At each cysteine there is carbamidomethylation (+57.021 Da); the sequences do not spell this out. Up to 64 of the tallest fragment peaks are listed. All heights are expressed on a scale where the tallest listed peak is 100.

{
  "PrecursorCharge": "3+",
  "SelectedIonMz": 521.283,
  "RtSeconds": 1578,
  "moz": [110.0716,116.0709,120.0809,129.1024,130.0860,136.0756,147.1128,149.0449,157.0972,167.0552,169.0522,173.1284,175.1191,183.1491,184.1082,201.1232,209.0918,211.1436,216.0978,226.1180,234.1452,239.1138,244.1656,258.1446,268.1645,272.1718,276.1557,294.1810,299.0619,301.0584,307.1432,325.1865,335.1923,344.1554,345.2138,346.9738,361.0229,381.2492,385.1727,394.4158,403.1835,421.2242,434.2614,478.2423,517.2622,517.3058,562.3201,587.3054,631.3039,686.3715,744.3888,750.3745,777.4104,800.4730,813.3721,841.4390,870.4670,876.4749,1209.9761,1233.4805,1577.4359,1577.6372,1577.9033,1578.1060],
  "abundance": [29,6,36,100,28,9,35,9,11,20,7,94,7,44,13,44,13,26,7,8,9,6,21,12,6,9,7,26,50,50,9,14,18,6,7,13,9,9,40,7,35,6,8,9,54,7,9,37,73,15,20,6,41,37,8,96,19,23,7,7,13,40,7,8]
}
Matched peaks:
147.1128: y1 +K
234.1452: y2 +S
335.1923: y3 +T
434.2614: y4 +V
562.3201: y5 +Q
777.4104: y7 +SQ
876.4749: y8 +V
403.1835: b3 +HQH
587.3054: b5 +IA
686.3715: b6 +V
129.1024: y1-18
130.0860: y1-17
385.1727: b3-18
344.1554: internal SQQ
110.0716: imm(H)
Call: HQHIAVVSQQVTSK (0.90)
Formula: C67H112N22O21
Share of listed intensity explained: 30%
Observed mass: 1560.827 Da
Residues whose order the peaks leave open: H1-H3, I4-A5, S8-Q9

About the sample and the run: Origin (species): Schistosoma mansoni. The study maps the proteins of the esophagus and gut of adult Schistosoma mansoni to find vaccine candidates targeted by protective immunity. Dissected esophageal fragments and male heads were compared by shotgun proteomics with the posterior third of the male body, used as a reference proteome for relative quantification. The peptides come from proteins digested with trypsin.